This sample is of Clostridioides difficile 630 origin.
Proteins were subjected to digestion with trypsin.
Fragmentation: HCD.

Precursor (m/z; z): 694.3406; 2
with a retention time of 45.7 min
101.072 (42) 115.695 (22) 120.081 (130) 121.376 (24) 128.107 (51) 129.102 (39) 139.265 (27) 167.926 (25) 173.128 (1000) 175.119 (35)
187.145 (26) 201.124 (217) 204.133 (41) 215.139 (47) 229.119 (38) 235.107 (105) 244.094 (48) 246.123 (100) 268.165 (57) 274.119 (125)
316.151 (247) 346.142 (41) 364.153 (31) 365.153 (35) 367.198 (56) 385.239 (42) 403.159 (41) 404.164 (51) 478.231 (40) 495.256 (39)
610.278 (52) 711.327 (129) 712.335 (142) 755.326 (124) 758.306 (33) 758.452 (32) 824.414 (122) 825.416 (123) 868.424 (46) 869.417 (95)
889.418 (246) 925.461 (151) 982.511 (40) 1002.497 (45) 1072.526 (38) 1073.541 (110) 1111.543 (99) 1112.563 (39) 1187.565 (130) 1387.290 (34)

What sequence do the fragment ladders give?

The precursor ion (m/z 694.3406, charge 2+) has a neutral mass of 1386.667 Da.

Stepping through the y ions from the C-terminus, beginning from water plus a proton (19.018):
y2 204.133: +185.115 = a gap that may be G + K (this step gives no order)
y3 367.198: +163.065 = Y
y4 495.256: +128.058 = Q
y5 610.278: +115.022 = D
y6 711.327: +101.049 = T
y7 824.414: +113.087 = L/I
y8 925.461: +101.047 = T
y9 1072.526: +147.065 = F
y10 1187.565: +115.039 = D
Gap between the last y ion and the whole peptide (MH+): 200.11 = a gap that may be L/I + S, or T + V (this step gives no order)

b-ion ladder, read starting at the N-terminus, from a single proton (1.007):
b2 201.124: +200.117 = a gap that may be L/I + S, or T + V (this step gives no order)
b3 316.151: +115.027 = D

Together the steps give [200.117 Da]DFTLTDQY[185.115 Da], with each open stretch written as its mass. Read L as L or I.

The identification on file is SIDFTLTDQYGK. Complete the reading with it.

The gap of 200.117 is SI, calculated 200.116.
The gap of 185.115 is GK, calculated 185.116.
Whole peptide: calculated 1386.667 Da, measured 1386.667.

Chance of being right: 99%
Labelled peaks: 173.128 is a2; 316.151 is b3; 201.124 is b2; 925.461 is y8; 1187.565 is y10; 120.081 is immonium F; 711.327 is y6; 825.416 is y7 isotope; 824.414 is y7; 367.198 is y3; 610.278 is y5; 244.094 is internal DQ; 215.139 is internal TL; 101.072 is immonium Q; 346.142 is internal DFT-H2O; 204.133 is y2; 478.231 is y4-NH3; 129.102 is y1-H2O; 495.256 is y4; 229.119 is internal ID; 1072.526 is y9; 364.153 is internal DFT; 187.145 is internal TL-CO